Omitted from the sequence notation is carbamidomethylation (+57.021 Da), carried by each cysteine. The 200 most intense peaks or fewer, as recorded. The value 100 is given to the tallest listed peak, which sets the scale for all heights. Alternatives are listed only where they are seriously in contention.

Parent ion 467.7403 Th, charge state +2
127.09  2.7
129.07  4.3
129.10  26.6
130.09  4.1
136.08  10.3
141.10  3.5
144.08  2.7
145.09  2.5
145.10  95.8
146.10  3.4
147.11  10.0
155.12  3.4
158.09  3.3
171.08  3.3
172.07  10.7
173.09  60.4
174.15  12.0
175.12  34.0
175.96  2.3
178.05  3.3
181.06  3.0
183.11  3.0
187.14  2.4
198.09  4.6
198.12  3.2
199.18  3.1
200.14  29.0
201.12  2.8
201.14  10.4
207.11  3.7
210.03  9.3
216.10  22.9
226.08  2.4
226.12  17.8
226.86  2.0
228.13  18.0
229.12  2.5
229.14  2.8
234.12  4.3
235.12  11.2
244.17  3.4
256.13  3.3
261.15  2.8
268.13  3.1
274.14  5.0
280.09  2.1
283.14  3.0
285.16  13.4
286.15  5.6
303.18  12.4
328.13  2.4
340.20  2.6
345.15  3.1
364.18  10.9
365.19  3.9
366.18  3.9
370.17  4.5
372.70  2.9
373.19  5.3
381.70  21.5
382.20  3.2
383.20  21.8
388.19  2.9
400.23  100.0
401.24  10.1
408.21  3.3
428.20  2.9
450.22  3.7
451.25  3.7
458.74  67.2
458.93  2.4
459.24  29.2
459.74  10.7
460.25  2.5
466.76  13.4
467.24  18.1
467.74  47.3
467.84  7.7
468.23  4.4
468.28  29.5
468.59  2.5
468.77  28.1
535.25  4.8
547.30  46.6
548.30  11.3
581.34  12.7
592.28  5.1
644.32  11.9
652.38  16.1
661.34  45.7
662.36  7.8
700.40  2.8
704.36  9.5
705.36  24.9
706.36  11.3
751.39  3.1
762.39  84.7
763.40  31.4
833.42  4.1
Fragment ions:
- a2, 145.10
- a2 13C, 146.10
- y1-NH3, 158.09
- b2, 173.09
- y1, 175.12
- internal TN-H2O, 198.09
- internal PQ-CO, 198.12
- internal TN, 216.10
- internal PQ, 226.12
- b3-H2O, 256.13
- b3, 274.14
- y2-NH3, 286.15
- y2, 303.18
- b4-H2O, 370.17
- y6-H2O++, 372.70
- y6-NH3++, 373.19
- y6++, 381.70
- y6++ 13C, 382.20
- y3-NH3, 383.20
- b4, 388.19
- y3, 400.23
- y3 13C, 401.24
- y7-H2O++, 408.21
- prec-H2O++, 458.74
- prec-H2O++ 13C, 459.24
- prec-H2O++ 13C2, 459.74
- prec++, 467.74
- b5, 535.25
- y4, 547.30
- y4 13C, 548.30
- y5-NH3, 644.32
- y5, 661.34
- y6, 762.39
- y6 13C, 763.40
- y7, 833.42
Interpretation: TATNFPQR, 0.99
Modified residues: none | Elemental formula: C40H63N13O13 | Calculated mass: 933.4668 Da | Mass error: -0.8 ppm | Matched intensity: 64% | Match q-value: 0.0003 | Protein match: Large ribosomal subunit protein uL29 (rpl35, Q54J23) | Location: 113-120 | Precursor neutral mass: 933.466 Da

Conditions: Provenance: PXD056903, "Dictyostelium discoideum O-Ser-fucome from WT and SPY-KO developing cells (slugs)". Sample origin: Dictyostelium discoideum. Recorded for this sample: strain: AX3; genotype: wild type; treatment: immunoprecipitation with anti-O-Ser-fucose antibody; extract: anti-FOS immunoprecipitate. The peptides result from digestion with trypsin. These are HCD spectra acquired on Q Exactive Plus.